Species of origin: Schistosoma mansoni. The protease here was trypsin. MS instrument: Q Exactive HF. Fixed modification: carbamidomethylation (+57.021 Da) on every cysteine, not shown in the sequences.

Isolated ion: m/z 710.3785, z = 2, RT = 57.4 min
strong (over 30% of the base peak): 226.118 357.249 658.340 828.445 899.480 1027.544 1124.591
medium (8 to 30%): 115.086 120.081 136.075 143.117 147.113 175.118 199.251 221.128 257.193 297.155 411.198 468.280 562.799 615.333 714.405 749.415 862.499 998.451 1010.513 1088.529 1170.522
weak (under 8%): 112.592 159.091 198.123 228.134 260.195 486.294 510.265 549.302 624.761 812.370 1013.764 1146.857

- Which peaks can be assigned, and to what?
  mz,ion
147.113,y1 +K
260.195,y2 +L
357.249,y3 +P
486.294,y4 +E
615.333,y5 +E
714.405,y6 +V
828.445,y7 +N
899.480,y8 +A
1027.544,y9 +Q
1124.591,y10 +P
562.799,y10²⁺
468.280,y4-H2O
1010.513,y9-NH3
198.123,int. PQ-CO
226.118,int. PQ
297.155,int. PQA
411.198,int. PQAN
510.265,int. PQANV

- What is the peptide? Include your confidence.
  {"(-17.03)-QALPQANVEEPLK": "99%"}

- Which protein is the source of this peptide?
  40S ribosomal protein S8 (A0A5K4FBY9), residues 103 to 115.

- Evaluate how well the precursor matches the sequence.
  With a calculated m/z of 710.3775, the error comes to +1.3 ppm.